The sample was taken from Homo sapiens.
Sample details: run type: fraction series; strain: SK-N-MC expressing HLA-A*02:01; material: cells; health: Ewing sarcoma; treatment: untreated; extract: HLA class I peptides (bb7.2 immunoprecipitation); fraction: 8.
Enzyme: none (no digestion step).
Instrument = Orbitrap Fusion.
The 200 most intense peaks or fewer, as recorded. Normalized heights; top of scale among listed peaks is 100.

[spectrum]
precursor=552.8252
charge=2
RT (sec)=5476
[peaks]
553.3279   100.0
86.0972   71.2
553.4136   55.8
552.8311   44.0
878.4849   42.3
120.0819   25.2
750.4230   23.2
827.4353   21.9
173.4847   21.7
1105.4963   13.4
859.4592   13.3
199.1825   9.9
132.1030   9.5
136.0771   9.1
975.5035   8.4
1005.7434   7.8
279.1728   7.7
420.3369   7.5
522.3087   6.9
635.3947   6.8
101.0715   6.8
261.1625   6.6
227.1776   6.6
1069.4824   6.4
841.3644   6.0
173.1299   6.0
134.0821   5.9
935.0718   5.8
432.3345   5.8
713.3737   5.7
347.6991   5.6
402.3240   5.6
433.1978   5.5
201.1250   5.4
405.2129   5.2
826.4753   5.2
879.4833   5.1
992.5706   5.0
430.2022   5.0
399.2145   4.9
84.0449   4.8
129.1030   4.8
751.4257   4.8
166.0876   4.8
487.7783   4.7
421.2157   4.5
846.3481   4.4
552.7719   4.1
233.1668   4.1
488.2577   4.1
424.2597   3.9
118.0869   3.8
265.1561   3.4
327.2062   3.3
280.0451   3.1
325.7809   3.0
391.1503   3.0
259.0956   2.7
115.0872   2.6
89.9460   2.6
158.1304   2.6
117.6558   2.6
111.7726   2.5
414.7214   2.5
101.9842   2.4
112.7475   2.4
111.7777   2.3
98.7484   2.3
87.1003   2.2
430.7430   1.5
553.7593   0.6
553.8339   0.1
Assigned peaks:
84.0449  immonium Q-NH3
86.0972  immonium L/I
87.1003  immonium L/I iso1
101.0715  immonium Q
120.0819  immonium F
132.1030  y1
173.1299  int(LS-CO)
199.1825  a2
201.1250  int(LS)
227.1776  b2
261.1625  y2-H2O
279.1728  y2
430.7430  y7-H2O(2+)
487.7783  y8-NH3(2+)
522.3087  y4
552.8311  parent(2+)
635.3947  y5
750.4230  y6
751.4257  y6 iso1
878.4849  y7
879.4833  y7 iso1
Suggested sequence: ILQDLSRFL
P(correct): 0.99
Modifications: none
Elemental formula: C51H85N13O14
Mass error: +1.8 ppm
Matched intensity: 42%
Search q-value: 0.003
Source protein: DNA-directed RNA polymerase, mitochondrial (POLRMT, O00411)
Measured neutral mass: 1103.636 Da
Order taken from the database: S6-R7